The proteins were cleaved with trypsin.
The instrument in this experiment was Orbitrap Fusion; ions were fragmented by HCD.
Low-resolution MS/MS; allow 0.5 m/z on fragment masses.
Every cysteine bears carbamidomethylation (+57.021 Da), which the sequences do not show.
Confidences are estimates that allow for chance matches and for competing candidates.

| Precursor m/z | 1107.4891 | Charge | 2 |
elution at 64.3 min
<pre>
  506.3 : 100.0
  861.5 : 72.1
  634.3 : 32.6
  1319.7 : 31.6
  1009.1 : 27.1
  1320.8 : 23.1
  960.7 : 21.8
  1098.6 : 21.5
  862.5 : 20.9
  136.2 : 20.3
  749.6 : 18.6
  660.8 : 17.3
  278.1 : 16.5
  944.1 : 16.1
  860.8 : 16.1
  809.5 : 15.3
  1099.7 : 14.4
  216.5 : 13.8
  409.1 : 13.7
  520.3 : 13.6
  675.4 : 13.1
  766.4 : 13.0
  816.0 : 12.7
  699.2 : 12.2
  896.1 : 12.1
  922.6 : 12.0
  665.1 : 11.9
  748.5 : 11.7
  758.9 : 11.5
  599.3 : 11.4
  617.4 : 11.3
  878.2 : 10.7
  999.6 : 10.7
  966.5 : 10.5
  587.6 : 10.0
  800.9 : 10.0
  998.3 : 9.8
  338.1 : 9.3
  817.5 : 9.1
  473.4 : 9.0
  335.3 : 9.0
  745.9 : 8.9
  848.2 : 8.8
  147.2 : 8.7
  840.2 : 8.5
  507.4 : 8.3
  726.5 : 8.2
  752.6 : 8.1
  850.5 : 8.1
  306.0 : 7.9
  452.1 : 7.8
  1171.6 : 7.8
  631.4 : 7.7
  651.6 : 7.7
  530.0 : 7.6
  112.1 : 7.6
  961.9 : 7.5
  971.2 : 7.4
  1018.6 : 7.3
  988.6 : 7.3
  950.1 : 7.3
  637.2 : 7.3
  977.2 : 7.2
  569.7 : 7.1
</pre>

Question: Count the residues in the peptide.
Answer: The peptide is 19 residues long.

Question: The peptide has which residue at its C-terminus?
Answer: Arginine [R].

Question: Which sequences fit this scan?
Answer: YNDDGSENPDFVLNQPAYR
Assignment confidence: 99%
Competing matches: none found

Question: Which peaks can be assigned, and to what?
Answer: y2 = 338.1; y3 = 409.1; y4 = 506.3; y5 = 634.3; y6 = 748.5; y7 = 861.5; y8 = 960.7; y11 = 1319.7; y11++ = 660.8; b2 = 278.1; y5-NH3 = 617.4; y11-H2O++ = 651.6; b8-NH3 = 878.2; precursor-H2O++ = 1098.6; y4 13C = 507.4; y7 13C = 862.5; y11 13C = 1320.8

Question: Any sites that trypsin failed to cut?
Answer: Zero missed sites.